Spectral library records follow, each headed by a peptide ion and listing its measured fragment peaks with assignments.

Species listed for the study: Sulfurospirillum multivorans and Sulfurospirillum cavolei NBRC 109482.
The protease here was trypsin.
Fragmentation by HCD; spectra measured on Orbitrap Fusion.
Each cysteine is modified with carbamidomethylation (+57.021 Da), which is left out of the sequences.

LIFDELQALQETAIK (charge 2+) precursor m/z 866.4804
<pre>
120.0809,0.18 (immonium F);
129.1023,0.09 (y1-H2O);
130.0863,0.09 (y1-NH3);
136.0757,0.14;
147.1129,0.22 (y1);
173.4516,0.06;
199.1806,1.00 (a2);
201.0870,0.07;
207.1129,0.24;
227.1755,0.62 (b2);
235.1078,0.28 (int. FD-CO);
242.1500,0.06 (int. LQ);
243.1340,0.06 (int. EL);
245.0768,0.10 (int. DE);
260.1969,0.13 (y2);
263.1026,0.24 (int. FD);
331.2340,0.12 (y3);
358.1610,0.15 (int. DEL);
364.1504,0.24;
374.2438,0.05 (b3);
376.1867,0.08 (int. IFD);
392.1454,0.44 (int. FDE);
432.2820,0.22 (y4);
435.1877,0.19;
459.2244,0.06;
471.2450,0.09;
477.2346,0.10;
487.2193,0.06;
489.2712,0.12 (b4);
503.2509,0.06;
503.2830,0.06;
505.2297,0.33 (int. IFDE);
520.2772,0.07;
543.2781,0.06;
548.2720,0.09;
561.3251,0.22 (y5);
573.2917,0.05;
590.3193,0.10 (a5);
596.3047,0.06;
600.3038,0.06 (b5-H2O);
618.3141,0.22 (b5);
633.2889,0.06;
672.3568,0.08 (y6-NH3);
689.3836,0.35 (y6);
704.3255,0.06;
731.3987,0.08 (b6);
737.3839,0.12;
802.4685,0.43 (y7);
808.4216,0.11;
817.4104,0.08;
873.5052,0.78 (y8);
930.4946,0.09 (b8);
955.4895,0.14;
983.5536,0.07 (y9-H2O);
984.5383,0.23 (y9-NH3);
1001.5640,0.70 (y9);
1070.5166,0.28;
1114.6482,0.45 (y10);
1183.6007,0.26;
1243.6912,0.19 (y11);
1254.7246,0.05;
1296.6854,0.08;
1358.7181,0.32 (y12);
1505.7866,0.39 (y13)
</pre>
Est. probability: 0.99

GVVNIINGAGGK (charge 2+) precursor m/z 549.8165
<pre>
129.1023,0.20 (a2);
130.0863,0.06 (y1-NH3);
136.0757,0.06;
147.1129,0.13 (y1);
155.1180,0.04;
157.0972,0.09 (b2);
159.0765,0.03;
173.1285,0.24;
177.1023,0.73;
183.1129,0.02;
200.1394,0.03;
201.1235,0.09;
205.0972,0.30;
211.1442,0.03;
214.1187,0.10;
228.1344,0.03;
240.1344,0.04;
247.1078,0.03;
256.1657,0.04 (b3);
257.1245,0.08;
258.1449,0.06;
261.1557,0.05 (y3);
274.1187,0.24;
276.1554,0.06;
292.1292,0.27;
293.1133,0.02;
325.1870,0.02;
327.2027,0.02 (int. VNI);
342.1812,0.02;
359.2079,0.08;
370.2079,0.03 (b4);
387.2028,0.04;
389.2144,0.07 (y5);
404.7136,0.03;
420.1882,0.04;
421.1722,0.02;
438.2713,0.03;
439.2195,0.19;
457.2667,0.06;
486.2314,0.02 (y6-NH3);
492.7855,0.05;
503.2579,0.14 (y6);
504.2421,0.02;
541.2698,0.04;
567.2782,0.08;
579.8235,0.02;
616.3422,0.26 (y7);
638.3155,0.14;
694.3535,0.03;
695.3369,1.00;
729.4267,0.10 (y8);
785.3548,0.03;
807.4374,0.04;
808.4208,0.25;
826.4458,0.02 (y9-NH3);
843.4696,0.16 (y9);
854.4139,0.03;
860.4133,0.02;
877.4431,0.02;
895.4532,0.56;
898.4389,0.03;
913.5269,0.03;
942.5383,0.05 (y10);
953.4836,0.03
</pre>
Est. probability: 0.99

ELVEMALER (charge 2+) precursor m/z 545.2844
<pre>
120.0807,0.01;
129.0658,0.01;
129.1022,0.02;
130.0862,0.01;
141.0659,0.01;
147.1129,0.03;
167.0813,0.01;
170.1174,0.02;
173.1284,0.02;
173.4495,0.02;
173.4543,0.07;
175.1189,0.15 (y1);
185.1649,0.03 (int. LV-CO);
197.1284,0.15;
201.1233,0.11 (int. VE-CO);
213.1597,0.01 (int. LV);
215.1389,0.72 (a2);
225.1233,0.11 (b2-H2O);
229.1182,0.18 (int. VE);
231.1127,0.02;
243.1338,0.43 (b2);
261.0901,0.01 (int. EM);
269.1245,0.01;
287.1347,0.03 (y2-NH3);
296.1966,0.09;
304.1614,0.09 (y2);
314.1167,0.01 (int. EMA-H2O);
324.1916,0.15 (b3-H2O);
332.1272,0.01 (int. EMA);
340.1611,0.03;
342.2022,0.05 (b3);
357.2492,0.02;
360.1592,0.02 (int. VEM);
366.7053,0.03;
367.2072,0.05;
400.2186,0.02 (y3-NH3);
417.2455,0.16 (y3);
427.2002,0.01;
445.2115,0.01 (int. EMAL);
453.2340,0.09 (b4-H2O);
471.2448,0.01 (b4);
487.2300,0.02;
488.2827,0.44 (y4);
536.7877,0.05;
584.2751,0.01 (b5-H2O);
586.2980,0.01;
587.3400,0.03;
619.3234,0.72 (y5);
635.3506,0.01;
636.3552,0.02;
716.3273,0.01;
730.3555,0.15 (y6-H2O);
732.4044,0.08;
733.4077,0.13;
748.3661,1.00 (y6);
815.4517,0.03;
846.4918,0.02;
847.4346,0.71 (y7);
960.5177,0.02 (y8)
</pre>
Est. probability: 0.99

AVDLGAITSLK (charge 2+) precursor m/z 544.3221
<pre>
103.0545,0.05;
110.0714,0.23;
120.0810,0.17;
129.1024,0.55 (y1-H2O);
130.0864,0.16 (y1-NH3);
136.0758,0.18;
143.1181,1.00 (a2);
147.1130,0.24 (y1);
171.1130,0.47 (b2);
171.1493,0.10;
175.1191,0.07;
185.1650,0.04;
187.1444,0.41 (int. IT-CO);
197.1287,0.05 (int. IT-H2O);
199.1080,0.05;
201.1236,0.17 (int. SL);
215.1028,0.06 (int. VD);
215.1392,0.13 (int. IT);
218.1501,0.05;
219.0800,0.04;
227.1029,0.08;
229.1185,0.06 (int. DL);
233.1650,0.11;
240.1344,0.05;
242.1501,0.04 (int. LGA);
247.0749,0.06;
258.1449,0.04 (a3);
273.1348,0.10;
286.1399,0.64 (b3);
301.1297,0.15;
314.1712,0.05;
347.2292,0.10 (y3);
357.1770,0.09 (int. DLGA);
371.2292,0.05;
373.2085,0.22 (int. AITS);
412.2190,0.04;
448.2772,0.19 (y4);
478.2668,0.09;
486.2930,0.05;
501.5514,0.05;
501.8856,0.04;
525.3039,0.04;
549.3043,0.04;
558.3369,0.09;
561.3618,0.12 (y5);
563.2260,0.10;
632.3992,0.11 (y6);
640.3319,0.04;
641.7907,0.04;
657.4058,0.05;
689.4207,0.76 (y7);
691.3247,0.04;
742.3790,0.05;
743.4870,0.05;
756.8707,0.04;
757.3712,0.06;
802.5052,0.26 (y8);
807.8952,0.06;
871.5269,0.07;
872.5298,0.21;
875.4436,0.06;
890.5003,0.10;
899.5226,0.05 (y9-H2O);
917.5322,0.89 (y9)
</pre>
Est. probability: 0.99

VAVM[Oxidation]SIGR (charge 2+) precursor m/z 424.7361
<pre>
129.1025,0.24;
130.0865,0.04;
141.1025,0.51;
143.1181,0.98 (a2);
147.1131,0.08;
155.1182,0.04;
158.0927,0.05 (y1-NH3);
166.0866,0.27;
169.0975,0.29;
169.1338,0.22;
171.1130,0.95 (b2);
173.1286,0.05 (int. SI-CO);
175.1192,0.18 (y1);
183.1132,0.06 (int. SI-H2O);
197.1288,0.19;
201.1237,0.05 (int. SI);
215.1142,0.07 (y2-NH3);
215.1393,0.16;
225.1602,0.08;
226.1555,0.06;
230.0849,0.06;
232.1408,0.17 (y2);
243.1343,0.13;
244.1659,0.27;
247.1115,0.11 (int. VM[Oxidation]);
258.1511,0.07 (y5-CH4SO++);
270.1816,0.13 (b3);
281.1446,0.04 (y5-H2O++);
290.1500,0.12 (y5++);
296.1973,0.10;
307.6852,0.17 (y6-CH4SO++);
315.2032,0.09;
318.1487,0.06 (int. AVM[Oxidation]);
330.6790,0.04 (y6-H2O++);
339.2033,0.09;
339.6843,0.21 (y6++);
341.2188,0.39;
345.2250,0.13 (y3);
367.2346,0.17;
386.2405,0.11;
410.2770,0.08;
414.2469,0.06 (y4-H2O);
420.2034,0.04;
432.2574,1.00 (y4);
438.2720,0.22;
460.2526,0.04;
485.3094,0.29;
488.2714,0.11;
507.2357,0.13;
515.2949,0.82 (y5-CH4SO);
561.2830,0.05 (y5-H2O);
579.2936,0.92 (y5);
584.3782,0.13;
606.3047,0.22;
614.3638,0.75 (y6-CH4SO);
623.3167,0.05;
678.3624,0.42 (y6);
681.4313,0.37;
685.4011,0.44 (y7-CH4SO);
717.3374,0.04;
720.3698,0.12;
735.3479,0.09;
749.3996,0.30 (y7);
752.4688,0.08
</pre>
Est. probability: 0.99

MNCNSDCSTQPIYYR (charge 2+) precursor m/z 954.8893
<pre>
104.0530,0.05 (immonium M);
129.1022,0.03;
133.0430,0.09 (immonium C(cam));
170.0811,0.02;
171.0651,0.03;
173.4534,0.12;
175.1189,0.14 (y1);
188.0917,0.05;
189.0756,0.02;
201.0694,0.03;
229.0642,0.03 (b2-NH3);
230.0593,0.02;
246.0907,0.14 (b2);
258.0542,0.02;
263.1169,0.03;
275.0807,0.10 (int. NC);
298.0855,0.03;
315.1119,0.02;
338.1822,0.22 (y2);
362.1127,0.02 (int. CNS);
367.1063,0.02;
374.2075,0.02 (int. PIY);
378.1265,0.03 (a3);
389.0944,0.03 (b3-NH3);
389.1237,0.02 (int. NCN);
406.1215,0.11 (b3);
412.1286,0.02;
429.1548,0.03;
459.1294,0.02;
460.1144,0.02;
476.1565,0.02 (int. NCNS);
477.1404,0.06 (int. CNSD);
484.2193,0.02 (y3-NH3);
501.2459,0.36 (y3);
520.1655,0.03 (b4);
554.7680,0.05;
572.1602,0.02;
590.1703,0.04 (b5-NH3);
607.1970,0.03 (b5);
614.3307,0.05 (y4);
687.1871,0.02;
688.1702,0.02;
694.3552,0.04 (y5-NH3);
704.2120,0.02 (b6-H2O);
705.1968,0.03 (b6-NH3);
711.3830,1.00 (y5);
722.2231,0.04 (b6);
822.4129,0.03 (y6-NH3);
823.8359,0.02 (y13-NH3++);
832.3486,0.02 (y13++);
839.4420,0.16 (y6);
865.2281,0.02 (b7-NH3);
940.4895,0.15 (y7);
1027.5217,0.21 (y8);
1052.3229,0.02 (b9-H2O);
1070.3330,0.02 (b9);
1187.5520,0.22 (y9);
1198.3921,0.02 (b10);
1288.6592,0.02;
1302.5790,0.18 (y10);
1389.6110,0.17 (y11);
1487.6254,0.02;
1503.6549,0.13 (y12);
1663.6813,0.03 (y13)
</pre>
Est. probability: 0.99